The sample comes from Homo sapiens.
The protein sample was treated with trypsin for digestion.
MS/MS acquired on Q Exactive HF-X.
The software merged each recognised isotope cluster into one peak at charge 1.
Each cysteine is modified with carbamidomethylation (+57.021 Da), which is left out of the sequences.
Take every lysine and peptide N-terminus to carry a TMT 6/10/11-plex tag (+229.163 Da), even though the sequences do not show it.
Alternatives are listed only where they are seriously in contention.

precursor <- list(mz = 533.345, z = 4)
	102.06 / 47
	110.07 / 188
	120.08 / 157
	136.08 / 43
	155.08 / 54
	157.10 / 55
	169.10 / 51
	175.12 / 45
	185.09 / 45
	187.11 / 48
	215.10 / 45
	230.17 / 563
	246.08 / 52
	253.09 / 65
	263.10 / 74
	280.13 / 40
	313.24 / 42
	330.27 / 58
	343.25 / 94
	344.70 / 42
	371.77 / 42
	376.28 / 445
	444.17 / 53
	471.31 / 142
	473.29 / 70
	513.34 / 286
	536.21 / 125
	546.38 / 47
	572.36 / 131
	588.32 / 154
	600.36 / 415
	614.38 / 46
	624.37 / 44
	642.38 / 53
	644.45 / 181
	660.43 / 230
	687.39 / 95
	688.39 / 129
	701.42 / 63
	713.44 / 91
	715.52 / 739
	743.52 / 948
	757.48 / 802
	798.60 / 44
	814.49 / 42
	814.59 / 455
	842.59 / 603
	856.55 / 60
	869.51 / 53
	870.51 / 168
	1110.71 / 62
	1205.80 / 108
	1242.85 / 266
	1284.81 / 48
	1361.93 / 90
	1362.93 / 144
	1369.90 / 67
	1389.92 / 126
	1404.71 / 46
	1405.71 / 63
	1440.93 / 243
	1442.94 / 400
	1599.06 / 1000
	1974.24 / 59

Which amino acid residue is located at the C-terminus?
It is lysine (K).

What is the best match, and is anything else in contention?
KKIANFVEHK (99%)

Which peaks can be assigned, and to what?
102.06 [imm. E], 110.07 [imm. H], 120.08 [imm. F], 230.17 [cleaved tag], 376.28 [y1], 513.34 [y2], 624.37 [y3-18], 642.38 [y3], 870.51 [y5-18], 1242.85 [b5], 1361.93 [a6], 1362.93 [a6 M+1], 1389.92 [b6]

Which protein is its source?
SEC23-interacting protein (SEC23IP, Q9Y6Y8), residues 694 to 703.

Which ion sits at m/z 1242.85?
At m/z 1242.85: b5, corresponding to the first 5 residues (KKIAN), charge 1+.